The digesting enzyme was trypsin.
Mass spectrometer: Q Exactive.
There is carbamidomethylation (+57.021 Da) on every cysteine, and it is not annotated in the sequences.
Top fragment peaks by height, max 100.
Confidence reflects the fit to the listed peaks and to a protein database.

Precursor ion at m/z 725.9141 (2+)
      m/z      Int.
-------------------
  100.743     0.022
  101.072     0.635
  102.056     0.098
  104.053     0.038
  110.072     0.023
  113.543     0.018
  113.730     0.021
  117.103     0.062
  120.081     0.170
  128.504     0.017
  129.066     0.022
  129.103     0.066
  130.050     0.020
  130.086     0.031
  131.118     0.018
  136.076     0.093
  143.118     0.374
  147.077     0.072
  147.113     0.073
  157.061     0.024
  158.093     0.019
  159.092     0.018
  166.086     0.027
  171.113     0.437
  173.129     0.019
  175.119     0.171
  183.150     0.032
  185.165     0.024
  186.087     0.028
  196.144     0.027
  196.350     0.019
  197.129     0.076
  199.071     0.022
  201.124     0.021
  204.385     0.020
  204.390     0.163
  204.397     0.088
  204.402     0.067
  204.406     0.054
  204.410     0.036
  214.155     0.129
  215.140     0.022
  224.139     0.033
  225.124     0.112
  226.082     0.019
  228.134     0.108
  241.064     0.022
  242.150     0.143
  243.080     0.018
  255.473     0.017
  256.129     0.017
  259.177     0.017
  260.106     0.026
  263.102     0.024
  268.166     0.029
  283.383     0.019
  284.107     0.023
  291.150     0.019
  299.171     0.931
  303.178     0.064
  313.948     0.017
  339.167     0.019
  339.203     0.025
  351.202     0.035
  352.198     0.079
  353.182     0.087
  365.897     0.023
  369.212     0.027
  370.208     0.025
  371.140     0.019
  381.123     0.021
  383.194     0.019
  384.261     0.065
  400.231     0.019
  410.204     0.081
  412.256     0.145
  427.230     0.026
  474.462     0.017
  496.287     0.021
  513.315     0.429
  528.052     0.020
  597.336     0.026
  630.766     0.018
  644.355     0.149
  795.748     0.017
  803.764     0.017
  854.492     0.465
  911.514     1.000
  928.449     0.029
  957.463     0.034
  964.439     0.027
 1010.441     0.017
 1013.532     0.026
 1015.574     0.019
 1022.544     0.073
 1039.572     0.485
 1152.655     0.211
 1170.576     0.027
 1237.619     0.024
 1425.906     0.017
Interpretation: AVQLQGPIMPIQR, probability 0.99
Formula: C64H111N19O17S
Theoretical neutral mass: 1449.8126 Da
Precursor error: +0.7 ppm
Explained intensity: 70%
Bonds covered: 9 of 12
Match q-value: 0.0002
Measured neutral mass: 1449.814 Da
Labelled peaks:
* 101.072 = Q immonium
* 104.053 = M immonium
* 143.118 = a2
* 158.093 = y1-NH3
* 171.113 = b2
* 175.119 = y1
* 186.087 = internal QG
* 214.155 = internal QL-CO
* 228.134 = internal VQ
* 242.150 = internal QL
* 268.166 = internal GPI
* 299.171 = b3
* 303.178 = y2
* 339.203 = internal PIQ
* 370.208 = internal QLQ
* 384.261 = a4
* 412.256 = b4
* 427.230 = internal QLQG
* 496.287 = y4-NH3
* 513.315 = y4
* 597.336 = b6
* 644.355 = y5
* 854.492 = y7
* 911.514 = y8
* 1022.544 = y9-NH3
* 1039.572 = y9
* 1152.655 = y10